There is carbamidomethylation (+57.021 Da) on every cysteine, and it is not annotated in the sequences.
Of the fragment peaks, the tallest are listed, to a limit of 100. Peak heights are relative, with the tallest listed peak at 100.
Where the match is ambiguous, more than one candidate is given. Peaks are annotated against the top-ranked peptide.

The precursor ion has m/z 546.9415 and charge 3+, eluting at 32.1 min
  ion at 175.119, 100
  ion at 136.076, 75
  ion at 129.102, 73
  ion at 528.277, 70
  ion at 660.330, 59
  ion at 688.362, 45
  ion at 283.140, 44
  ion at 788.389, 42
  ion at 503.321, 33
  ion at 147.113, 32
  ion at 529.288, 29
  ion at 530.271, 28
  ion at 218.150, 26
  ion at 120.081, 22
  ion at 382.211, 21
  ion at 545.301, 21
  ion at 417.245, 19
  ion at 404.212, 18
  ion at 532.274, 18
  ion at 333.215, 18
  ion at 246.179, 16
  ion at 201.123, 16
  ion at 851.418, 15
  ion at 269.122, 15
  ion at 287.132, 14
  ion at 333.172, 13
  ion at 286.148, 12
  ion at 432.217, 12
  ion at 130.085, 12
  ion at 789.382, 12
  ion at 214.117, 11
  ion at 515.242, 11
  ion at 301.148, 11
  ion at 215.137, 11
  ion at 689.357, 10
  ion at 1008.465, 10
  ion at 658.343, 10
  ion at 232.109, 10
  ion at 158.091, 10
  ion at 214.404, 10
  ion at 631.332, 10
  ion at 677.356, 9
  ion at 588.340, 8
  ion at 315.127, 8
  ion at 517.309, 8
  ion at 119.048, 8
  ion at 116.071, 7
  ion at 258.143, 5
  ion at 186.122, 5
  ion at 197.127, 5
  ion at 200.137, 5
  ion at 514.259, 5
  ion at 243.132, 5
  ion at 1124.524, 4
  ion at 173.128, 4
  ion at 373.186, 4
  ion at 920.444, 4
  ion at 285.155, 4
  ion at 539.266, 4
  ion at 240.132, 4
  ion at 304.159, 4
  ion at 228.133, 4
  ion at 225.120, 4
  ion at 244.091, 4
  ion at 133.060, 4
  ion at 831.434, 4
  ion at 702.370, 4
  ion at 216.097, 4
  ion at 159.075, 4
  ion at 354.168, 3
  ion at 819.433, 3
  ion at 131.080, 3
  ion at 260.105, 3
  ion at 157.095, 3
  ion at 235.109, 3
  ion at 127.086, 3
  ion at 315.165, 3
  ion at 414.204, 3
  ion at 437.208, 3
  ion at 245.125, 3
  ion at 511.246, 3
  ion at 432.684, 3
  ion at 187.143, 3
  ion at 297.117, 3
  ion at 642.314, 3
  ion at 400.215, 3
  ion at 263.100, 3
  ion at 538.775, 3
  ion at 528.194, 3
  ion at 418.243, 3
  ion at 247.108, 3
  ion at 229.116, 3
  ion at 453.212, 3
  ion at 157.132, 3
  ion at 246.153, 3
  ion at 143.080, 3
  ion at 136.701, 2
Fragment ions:
y1 +K 147.113
y2 +A 218.150
y3 +D 333.172
y4 +A 404.212
y5 +Q 532.274
y6 +V 631.332
y7 +G 688.362
y8 +Y 851.418
b4 432.217
b5 +L 545.301
b6 +D 660.330
b7 +Q 788.389
b9 +YG 1008.465
y1-H2O 129.102
y1-NH3 130.085
y2-H2O 200.137
y2-NH3 201.123
y3-H2O 315.165
y5-H2O 514.259
y5-NH3 515.242
b4-H2O 414.204
b5-NH3 528.277
b6-H2O 642.314
a5 517.309
int(GV) 157.095
int(TL-CO) 187.143
int(TL-H2O) 197.127
int(TL) 215.137
int(DQ-CO) 216.097
int(VQ) 228.133
int(LD) 229.116
int(DQ) 244.091
int(GVQ) 285.155
int(QAD) 315.127
Y immonium 136.076
ID: SRSTLDQYGVQADAK, firm
Mods: none
Calculated monoisotopic mass: 1637.8009 Da
Backbone bonds with an ion: 11 of 14
Protein's organism: Dreissena polymorpha

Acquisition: Organism(s): Dreissena polymorpha. Enzyme: trypsin. Measurements were performed with Q Exactive as the instrument.